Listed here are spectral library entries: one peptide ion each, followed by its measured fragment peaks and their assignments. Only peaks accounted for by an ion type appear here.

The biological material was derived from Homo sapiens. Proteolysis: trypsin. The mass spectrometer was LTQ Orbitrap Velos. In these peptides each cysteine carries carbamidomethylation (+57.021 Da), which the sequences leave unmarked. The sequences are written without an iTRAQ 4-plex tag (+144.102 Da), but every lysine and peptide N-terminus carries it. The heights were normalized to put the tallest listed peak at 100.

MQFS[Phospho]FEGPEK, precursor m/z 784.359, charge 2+
120.081 8 imm F
145.108 62 tag ion
227.102 3 int(PE)
248.155 22 a1
276.151 35 b1
284.123 3 int(EGP)
291.216 100 y1
376.215 7 a2
402.247 11 y2-H2O
404.210 22 b2
420.258 10 y2
499.301 14 y3-H2O
517.311 43 y3
523.283 9 a3
551.278 8 b3
556.322 5 y4-H2O
574.333 84 y4
620.300 16 b4-H3PO4
685.364 14 y5-H2O
703.376 11 y5
767.370 6 b5-H3PO4
850.441 5 y6
896.412 3 b6-H3PO4
919.469 8 y7-H3PO4
1066.538 2 y8-H3PO4
Conf.: very high, 99%

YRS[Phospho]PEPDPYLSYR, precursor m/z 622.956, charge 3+
136.076 26 imm Y
145.108 6 tag ion
175.119 12 y1
185.092 5 int(PD-CO)
199.108 9 int(PE-CO)
213.087 13 int(PD)
227.103 15 int(PE)
232.641 7 b2²⁺
233.128 13 int(PY-CO)
261.124 10 int(PY)
267.152 30 b3-H3PO4²⁺
315.678 10 b4-H3PO4²⁺
316.140 12 b3²⁺
321.156 14 y2-NH3
380.199 18 b5-H3PO4²⁺
399.711 9 y6²⁺
425.215 9 y3
428.725 6 b6-H3PO4²⁺
429.188 23 b5²⁺
486.239 47 b7-H3PO4²⁺
526.222 4 b7-H2O²⁺
533.296 35 b3-H3PO4
535.226 17 b7²⁺
538.298 23 y4
590.297 10 parent-H3PO4³⁺
701.362 17 y5
759.391 7 b5-H3PO4
780.410 4 y6-H2O
781.394 4 y6-NH3
798.416 100 y6
1010.495 7 y8
Conf.: very high, 99%